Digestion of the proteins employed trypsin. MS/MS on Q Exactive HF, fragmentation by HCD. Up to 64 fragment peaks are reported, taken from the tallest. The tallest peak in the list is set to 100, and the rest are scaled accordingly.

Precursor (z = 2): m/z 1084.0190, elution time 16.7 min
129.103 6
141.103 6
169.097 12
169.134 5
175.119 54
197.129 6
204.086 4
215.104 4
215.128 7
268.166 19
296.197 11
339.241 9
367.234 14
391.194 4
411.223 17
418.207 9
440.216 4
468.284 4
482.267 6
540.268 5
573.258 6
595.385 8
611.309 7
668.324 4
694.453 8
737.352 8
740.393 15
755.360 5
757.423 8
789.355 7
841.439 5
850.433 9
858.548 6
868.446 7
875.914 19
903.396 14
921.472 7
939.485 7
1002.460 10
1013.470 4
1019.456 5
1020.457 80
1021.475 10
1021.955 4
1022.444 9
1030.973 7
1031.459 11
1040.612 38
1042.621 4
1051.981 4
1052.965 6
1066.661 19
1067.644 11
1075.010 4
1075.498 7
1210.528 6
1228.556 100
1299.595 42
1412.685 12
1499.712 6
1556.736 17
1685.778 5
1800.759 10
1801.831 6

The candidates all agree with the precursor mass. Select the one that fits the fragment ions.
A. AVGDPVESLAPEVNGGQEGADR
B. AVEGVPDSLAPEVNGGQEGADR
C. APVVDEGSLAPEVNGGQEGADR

Answer: C
Count of matched b and y ions: 14 for A, 13 for B and 20 for C.

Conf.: very strong, 99%
Marked peaks:
y1 +R	175.119
y4 +GAD	418.207
y8	789.355
y9 +N	903.396
y10 +V	1002.460
y12 +PE	1228.556
y13 +A	1299.595
y14 +L	1412.685
y15 +S	1499.712
y16 +G	1556.736
y17 +E	1685.778
b2 +AP	169.097
b3 +V	268.166
b4 +V	367.234
b5 +D	482.267
b6 +E	611.309
b7 +G	668.324
b8 +S	755.360
b9 +L	868.446
b10 +A	939.485
y12-H2O	1210.528
b8-H2O	737.352
b9-H2O	850.433
b10-H2O	921.472
a2	141.103
a4	339.241
parent-H2O^2	1075.010
parent-NH3^2	1075.498
int. PV-CO	169.134
int. PV	197.129
int. VD	215.104
int. PVV	296.197
int. PVVD	411.223
int. PEVN	440.216
int. PVVDE	540.268